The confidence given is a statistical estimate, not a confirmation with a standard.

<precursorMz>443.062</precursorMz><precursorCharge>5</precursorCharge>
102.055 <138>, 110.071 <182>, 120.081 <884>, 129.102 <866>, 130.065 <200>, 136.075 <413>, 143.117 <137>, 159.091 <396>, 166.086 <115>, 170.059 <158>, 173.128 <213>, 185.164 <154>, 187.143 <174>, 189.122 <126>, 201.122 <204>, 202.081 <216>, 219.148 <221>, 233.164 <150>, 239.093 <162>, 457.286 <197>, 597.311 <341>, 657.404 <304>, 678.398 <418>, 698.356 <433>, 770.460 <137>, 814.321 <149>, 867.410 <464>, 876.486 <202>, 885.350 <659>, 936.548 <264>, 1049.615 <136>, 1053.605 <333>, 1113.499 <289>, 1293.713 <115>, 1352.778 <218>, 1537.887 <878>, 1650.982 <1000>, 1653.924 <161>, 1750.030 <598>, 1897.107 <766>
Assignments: 1650.982 [y15], 120.081 [Imm-F], 1537.887 [y14], 129.102 [y1-H2O], 1897.107 [y17], 1750.030 [y16], 159.091 [Imm-W], 1053.605 [y9], 657.404 [y6], 1352.778 [y12], 202.081 [b2], 173.128 [internal-IS-CO], 201.122 [internal-IS], 457.286 [y4]
Proposed sequence: SNIFVIGKGNKPWISLPRGK, 0.90
Mods: none | Calculated monoisotopic mass: 2210.2688 Da | Stretches of unproven order: S1-N2, G7-K8, G9-K11, P12-I14, S15-L16, P17-K20

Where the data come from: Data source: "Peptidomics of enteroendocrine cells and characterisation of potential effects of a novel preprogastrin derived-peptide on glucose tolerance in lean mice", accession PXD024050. Organism: Mus musculus. The peptides under study were measured in the absence of a protease digestion step. Recorded on Q Exactive.